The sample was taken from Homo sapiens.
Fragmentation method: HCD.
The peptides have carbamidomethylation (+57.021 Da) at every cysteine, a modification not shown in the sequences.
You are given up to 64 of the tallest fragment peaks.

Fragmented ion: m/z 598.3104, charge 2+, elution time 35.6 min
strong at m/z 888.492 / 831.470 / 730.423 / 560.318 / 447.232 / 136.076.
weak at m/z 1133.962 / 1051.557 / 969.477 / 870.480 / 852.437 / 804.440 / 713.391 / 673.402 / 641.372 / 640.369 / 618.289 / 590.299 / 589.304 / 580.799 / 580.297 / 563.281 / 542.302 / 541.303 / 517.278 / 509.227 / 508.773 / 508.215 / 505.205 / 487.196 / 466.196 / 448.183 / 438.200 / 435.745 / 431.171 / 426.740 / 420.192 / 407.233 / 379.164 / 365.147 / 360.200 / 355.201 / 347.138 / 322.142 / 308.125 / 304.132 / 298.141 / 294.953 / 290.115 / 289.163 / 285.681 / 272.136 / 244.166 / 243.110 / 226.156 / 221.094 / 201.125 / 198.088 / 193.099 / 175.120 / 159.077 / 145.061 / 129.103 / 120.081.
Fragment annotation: 175.120 y1 | 289.163 y2 | 360.200 y3 | 447.232 y4 | 560.318 y5 | 673.402 y6 | 730.423 y7 | 831.470 y8 | 888.492 y9 | 1051.557 y10 | 145.061 b2 | 308.125 b3 | 365.147 b4 | 466.196 b5 | 272.136 y2-NH3 | 542.302 y5-H2O | 713.391 y7-NH3 | 407.233 y8-H2O++ | 870.480 y9-H2O | 435.745 y9-H2O++ | 517.278 y10-H2O++ | 290.115 b3-H2O | 347.138 b4-H2O | 448.183 b5-H2O | 505.205 b6-H2O | 618.289 b7-H2O | 438.200 a5 | 589.304 precursor-H2O++ | 159.077 int. GT | 193.099 int. GY-CO | 201.125 int. LS | 221.094 int. GY | 304.132 int. YGT-H2O | 322.142 int. YGT | 379.164 int. GYGT | 136.076 imm Y
Suggested sequence: SGYGTGLLSANR
Certainty: 99%
Modifications: none
Chemical formula: C50H82N16O18
Bonds covered: 10 of 11
From protein: Transcription factor 4 (TCF4, P15884)
Taxon: Homo sapiens